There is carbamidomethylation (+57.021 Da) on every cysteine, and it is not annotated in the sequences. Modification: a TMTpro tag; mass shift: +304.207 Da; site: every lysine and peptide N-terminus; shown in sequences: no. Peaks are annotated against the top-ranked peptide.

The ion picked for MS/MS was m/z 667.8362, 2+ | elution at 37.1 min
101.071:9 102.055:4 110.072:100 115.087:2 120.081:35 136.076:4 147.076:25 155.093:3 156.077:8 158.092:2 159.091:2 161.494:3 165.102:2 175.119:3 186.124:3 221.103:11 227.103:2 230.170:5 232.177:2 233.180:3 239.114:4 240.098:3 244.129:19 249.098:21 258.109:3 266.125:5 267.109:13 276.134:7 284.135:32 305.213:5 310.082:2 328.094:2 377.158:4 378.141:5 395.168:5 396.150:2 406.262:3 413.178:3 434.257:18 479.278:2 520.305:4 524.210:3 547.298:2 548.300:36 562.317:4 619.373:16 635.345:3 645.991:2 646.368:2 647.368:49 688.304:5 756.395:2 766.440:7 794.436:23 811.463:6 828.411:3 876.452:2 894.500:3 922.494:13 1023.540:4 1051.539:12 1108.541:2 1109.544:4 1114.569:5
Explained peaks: 147.076 is y_1; 284.135 is y_2; 413.178 is y_3; 688.304 is y_5; 434.257 is b_1; 548.300 is b_2; 647.368 is b_3; 794.436 is b_4; 922.494 is b_5; 1051.539 is b_6; 266.125 is y_2-H2O; 267.109 is y_2-NH3; 395.168 is y_3-H2O; 396.150 is y_3-NH3; 524.210 is y_4-NH3; 406.262 is a_1; 520.305 is a_2; 619.373 is a_3; 766.440 is a_4; 894.500 is a_5; 1023.540 is a_6; 240.098 is internal QE-H2O; 258.109 is internal QE; 276.134 is internal FQ; 101.071 is immonium Q; 102.055 is immonium E; 110.072 is immonium H; 120.081 is immonium F; 305.213 is tag ion
Peptide: ENVFQEHQ (confidence 99%)
Modifications: only the fixed ones
Monoisotopic mass: 1333.6587 Da
Error: -0.7 ppm
Explained intensity: 75%
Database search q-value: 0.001

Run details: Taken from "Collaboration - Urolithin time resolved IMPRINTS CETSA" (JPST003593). Sample: Homo sapiens. The sample: strain: HEK293; material: cells; fraction: 2. Cleavage enzyme: trypsin. Run on Q Exactive, fragmented with HCD.